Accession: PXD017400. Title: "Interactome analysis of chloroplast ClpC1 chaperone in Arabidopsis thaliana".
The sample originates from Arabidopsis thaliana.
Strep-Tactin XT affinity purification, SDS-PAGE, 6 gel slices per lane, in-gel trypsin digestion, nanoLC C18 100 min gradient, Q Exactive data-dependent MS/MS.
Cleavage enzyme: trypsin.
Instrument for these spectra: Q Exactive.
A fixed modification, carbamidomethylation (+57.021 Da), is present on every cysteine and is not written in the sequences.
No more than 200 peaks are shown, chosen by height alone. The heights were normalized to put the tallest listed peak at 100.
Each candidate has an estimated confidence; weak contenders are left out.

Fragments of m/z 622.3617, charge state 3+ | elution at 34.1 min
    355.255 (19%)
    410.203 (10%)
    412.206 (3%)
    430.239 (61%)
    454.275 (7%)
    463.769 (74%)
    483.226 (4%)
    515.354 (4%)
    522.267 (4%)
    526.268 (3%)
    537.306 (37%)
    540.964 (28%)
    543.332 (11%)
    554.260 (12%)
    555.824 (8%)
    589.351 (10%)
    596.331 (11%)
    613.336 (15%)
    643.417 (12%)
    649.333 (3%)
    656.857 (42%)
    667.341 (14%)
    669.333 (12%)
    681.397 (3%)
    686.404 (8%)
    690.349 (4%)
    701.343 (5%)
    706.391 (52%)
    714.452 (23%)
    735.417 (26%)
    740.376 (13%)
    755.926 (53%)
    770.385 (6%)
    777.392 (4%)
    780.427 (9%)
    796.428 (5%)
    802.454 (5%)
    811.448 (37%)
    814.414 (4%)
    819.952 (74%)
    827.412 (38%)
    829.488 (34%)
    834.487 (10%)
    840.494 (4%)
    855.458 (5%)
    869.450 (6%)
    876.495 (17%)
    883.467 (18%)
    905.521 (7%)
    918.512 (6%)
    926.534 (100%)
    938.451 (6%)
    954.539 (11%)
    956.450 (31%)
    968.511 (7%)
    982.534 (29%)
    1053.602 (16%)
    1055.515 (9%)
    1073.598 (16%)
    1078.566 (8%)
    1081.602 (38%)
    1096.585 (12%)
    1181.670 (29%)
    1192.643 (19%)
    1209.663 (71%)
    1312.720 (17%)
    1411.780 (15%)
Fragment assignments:
m/z 430.239: y3
m/z 543.332: y4
m/z 555.824: y9(2+)
m/z 596.331: b11-H2O(2+)
m/z 613.336: y10(2+)
m/z 656.857: y11(2+)
m/z 706.391: y12(2+)
m/z 755.926: y13(2+)
m/z 811.448: y14-NH3(2+)
m/z 819.952: y14(2+)
m/z 840.494: y7
m/z 876.495: y15(2+)
m/z 954.539: y8
m/z 1181.670: a11
m/z 1192.643: b11-NH3
m/z 1209.663: b11
m/z 1312.720: y11
m/z 1411.780: y12
First choice: IIQVVSN[+0.9840]RNPSLLPWK
Reliability: almost certain
Next best: -
Modified residues: deamidation on N7
Chemical formula: C86H141N23O23
Precursor mass error: +3.3 ppm
Bond coverage: 12 of 15
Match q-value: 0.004
Precursor neutral mass: 1864.063 Da